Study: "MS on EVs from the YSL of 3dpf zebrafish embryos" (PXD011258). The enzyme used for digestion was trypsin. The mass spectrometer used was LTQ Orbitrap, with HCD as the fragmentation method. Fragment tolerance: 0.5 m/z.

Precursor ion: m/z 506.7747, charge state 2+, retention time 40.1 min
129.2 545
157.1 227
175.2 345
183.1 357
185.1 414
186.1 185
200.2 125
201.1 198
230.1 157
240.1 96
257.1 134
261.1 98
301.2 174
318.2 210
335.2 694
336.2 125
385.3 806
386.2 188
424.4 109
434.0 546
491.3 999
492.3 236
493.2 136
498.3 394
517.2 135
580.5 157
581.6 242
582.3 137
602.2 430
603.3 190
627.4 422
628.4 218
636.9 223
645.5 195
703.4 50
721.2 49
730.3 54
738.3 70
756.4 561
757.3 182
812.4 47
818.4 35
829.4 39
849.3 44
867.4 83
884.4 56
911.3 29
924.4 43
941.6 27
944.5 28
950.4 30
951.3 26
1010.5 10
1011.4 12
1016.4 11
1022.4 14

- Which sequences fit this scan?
  #1 AGQEEIPIR (confident, 99%)

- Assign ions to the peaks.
  129.2 (b2), 157.1 (y1-H2O), 175.2 (y1), 240.1 (b3-NH3), 257.1 (b3), 385.3 (y3), 386.2 (b4), 498.3 (y4), 627.4 (y5), 738.3 (y6-H2O), 756.4 (y6), 757.3 (y6 isotope), 884.4 (y7), 941.6 (y8)

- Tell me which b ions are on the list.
  b2, b3 and b4.

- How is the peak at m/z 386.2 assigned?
  The signal at m/z 386.2 is annotated b4: the first 4 residues (AGQE), charge 1+.

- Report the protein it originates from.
  Sodium/potassium-transporting ATPase subunit alpha (atp1a2a, Q9DGL5), residues 430 to 438.